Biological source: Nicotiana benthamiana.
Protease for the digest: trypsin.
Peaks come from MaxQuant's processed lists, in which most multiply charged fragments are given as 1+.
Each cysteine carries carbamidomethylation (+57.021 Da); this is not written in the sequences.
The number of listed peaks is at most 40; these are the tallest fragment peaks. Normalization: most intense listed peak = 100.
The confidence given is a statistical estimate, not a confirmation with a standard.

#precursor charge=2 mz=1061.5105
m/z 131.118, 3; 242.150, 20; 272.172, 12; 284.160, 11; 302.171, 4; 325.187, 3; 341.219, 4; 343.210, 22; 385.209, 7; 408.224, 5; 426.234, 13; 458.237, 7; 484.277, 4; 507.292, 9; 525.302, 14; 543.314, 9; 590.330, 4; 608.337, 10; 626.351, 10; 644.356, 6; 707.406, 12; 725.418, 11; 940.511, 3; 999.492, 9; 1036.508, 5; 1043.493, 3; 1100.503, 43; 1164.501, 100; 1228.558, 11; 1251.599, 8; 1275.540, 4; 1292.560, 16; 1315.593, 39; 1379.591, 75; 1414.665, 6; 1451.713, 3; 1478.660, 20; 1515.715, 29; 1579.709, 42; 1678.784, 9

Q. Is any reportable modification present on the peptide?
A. Yes, the following: oxidation on M12 and oxidation on M13.

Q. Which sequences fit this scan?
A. LQTTVTVSQPEM[+15.9949]M[+15.9949]SVDAPR
ID confidence: 0.99

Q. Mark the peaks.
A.
1164.501  y(10)
1379.591  y(12)
1100.503  y(10)-CH4SO
1579.709  y(14)
1315.593  y(12)-CH4SO
1515.715  y(14)-CH4SO
343.210  y(3)
242.150  b(2)
1292.560  y(11)
525.302  b(5)-H2O
426.234  b(4)-H2O
272.172  y(2)
725.418  b(7)-H2O
284.160  int(TTV-H2O)
1228.558  y(11)-CH4SO
626.351  b(6)-H2O
543.314  b(5)
1678.784  y(15)
458.237  y(4)
644.356  b(6)
1414.665  y(13)-CH4SO
1275.540  y(11)-NH3
302.171  int(TTV)
940.511  b(9)-H2O
325.187  b(3)-H2O

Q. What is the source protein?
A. Nuclear pore membrane glycoprotein 210 (LOC104213333, A0A1U7UYL8, Nicotiana sylvestris), residues 1617 to 1635 (other genes whose proteins hold it: 3).

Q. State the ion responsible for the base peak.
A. The ion y(10) gives the peak at m/z 1164.501; it corresponds to the last 10 residues (PEMMSVDAPR), charge 1+.

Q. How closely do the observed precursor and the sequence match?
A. The error is -0.8 ppm, given a calculated m/z of 1061.5114.

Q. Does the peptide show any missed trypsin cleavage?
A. No.